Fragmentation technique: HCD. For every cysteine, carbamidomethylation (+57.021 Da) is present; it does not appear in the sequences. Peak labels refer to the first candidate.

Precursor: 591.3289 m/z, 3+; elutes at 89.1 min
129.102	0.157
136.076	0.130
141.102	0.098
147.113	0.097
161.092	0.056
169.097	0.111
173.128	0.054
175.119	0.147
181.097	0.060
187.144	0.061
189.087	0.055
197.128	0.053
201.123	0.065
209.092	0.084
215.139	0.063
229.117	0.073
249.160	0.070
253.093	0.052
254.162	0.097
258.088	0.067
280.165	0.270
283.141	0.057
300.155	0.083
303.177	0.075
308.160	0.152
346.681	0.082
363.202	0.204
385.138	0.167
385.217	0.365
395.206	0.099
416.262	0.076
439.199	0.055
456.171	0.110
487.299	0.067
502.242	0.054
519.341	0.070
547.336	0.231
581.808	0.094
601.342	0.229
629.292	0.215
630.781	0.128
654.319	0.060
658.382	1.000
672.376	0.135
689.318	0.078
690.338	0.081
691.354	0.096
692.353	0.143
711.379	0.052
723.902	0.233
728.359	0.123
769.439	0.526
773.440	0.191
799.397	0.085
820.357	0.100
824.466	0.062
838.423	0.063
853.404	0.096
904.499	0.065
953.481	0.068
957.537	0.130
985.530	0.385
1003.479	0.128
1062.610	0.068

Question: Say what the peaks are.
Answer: {"y1": 175.119, "y3": 303.177, "y4": 416.262, "y5": 487.299, "y6": 601.342, "y7": 672.376, "y8": 769.439, "y8^2": 385.217, "y11": 1062.610, "y13^2": 658.382, "y14^2": 723.902, "y15^2": 773.440, "b2-H2O": 209.092, "b3-H2O": 308.160, "b4-H2O": 439.199, "b6-H2O": 692.353, "b6-H2O^2": 346.681, "b7-H2O^2": 395.206, "b9-H2O": 985.530, "PA-CO internal": 141.102, "PA internal": 169.097, "PV internal": 197.128, "PR internal": 254.162, "PAN internal": 283.141, "PRPPV internal": 547.336}

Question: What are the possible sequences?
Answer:
#1 EPVMPRPPVPANALGAR (0.99)